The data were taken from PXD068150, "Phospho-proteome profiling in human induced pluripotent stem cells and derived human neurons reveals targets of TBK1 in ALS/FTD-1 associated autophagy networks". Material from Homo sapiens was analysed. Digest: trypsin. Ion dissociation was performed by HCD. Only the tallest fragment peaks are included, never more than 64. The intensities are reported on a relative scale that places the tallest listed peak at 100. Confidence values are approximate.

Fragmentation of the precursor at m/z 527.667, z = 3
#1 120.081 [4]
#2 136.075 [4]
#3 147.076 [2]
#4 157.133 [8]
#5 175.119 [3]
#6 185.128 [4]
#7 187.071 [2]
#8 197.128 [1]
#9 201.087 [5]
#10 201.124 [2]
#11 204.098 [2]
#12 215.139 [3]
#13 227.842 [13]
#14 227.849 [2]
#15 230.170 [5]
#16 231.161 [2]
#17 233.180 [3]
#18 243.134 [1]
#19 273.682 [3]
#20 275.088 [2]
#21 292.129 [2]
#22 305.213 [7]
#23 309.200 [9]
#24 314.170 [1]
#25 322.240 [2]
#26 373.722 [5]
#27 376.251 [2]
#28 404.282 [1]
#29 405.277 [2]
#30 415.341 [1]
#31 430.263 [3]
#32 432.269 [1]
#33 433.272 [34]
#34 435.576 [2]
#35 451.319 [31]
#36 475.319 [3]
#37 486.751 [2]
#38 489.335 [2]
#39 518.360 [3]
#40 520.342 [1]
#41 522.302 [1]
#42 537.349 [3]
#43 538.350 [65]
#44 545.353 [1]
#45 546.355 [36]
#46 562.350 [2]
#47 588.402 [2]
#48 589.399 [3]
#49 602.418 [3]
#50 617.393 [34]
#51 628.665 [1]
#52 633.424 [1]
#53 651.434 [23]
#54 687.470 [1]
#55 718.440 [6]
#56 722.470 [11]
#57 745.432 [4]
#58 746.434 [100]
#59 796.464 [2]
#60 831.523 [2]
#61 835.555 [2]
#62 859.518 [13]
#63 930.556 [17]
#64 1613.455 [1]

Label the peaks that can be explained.
y1: 451.319
y2: 538.350
y3: 651.434
y4: 722.470
y5: 835.555
b1: 433.272
b2: 546.355
b3: 617.393
b4: 746.434
b5: 859.518
b6: 930.556
y2-H2O: 520.342
y3-H2O: 633.424
a1: 405.277
a2: 518.360
a3: 589.399
a4: 718.440
a5: 831.523
int LA-CO: 157.133
int LA: 185.128
int AE: 201.087
int IS: 201.124
int EL-CO: 215.139
int EL: 243.134
int LAE: 314.170
whole tag: 305.213

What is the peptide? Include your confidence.
[+304.2071]-QLAELAISK[+304.2071]
Estimated confidence: 99%

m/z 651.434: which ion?
m/z 651.434: y3, the last 3 residues (ISK), charge 1+.

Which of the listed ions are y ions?
y1, y2, y3, y4 and y5.

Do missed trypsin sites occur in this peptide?
None.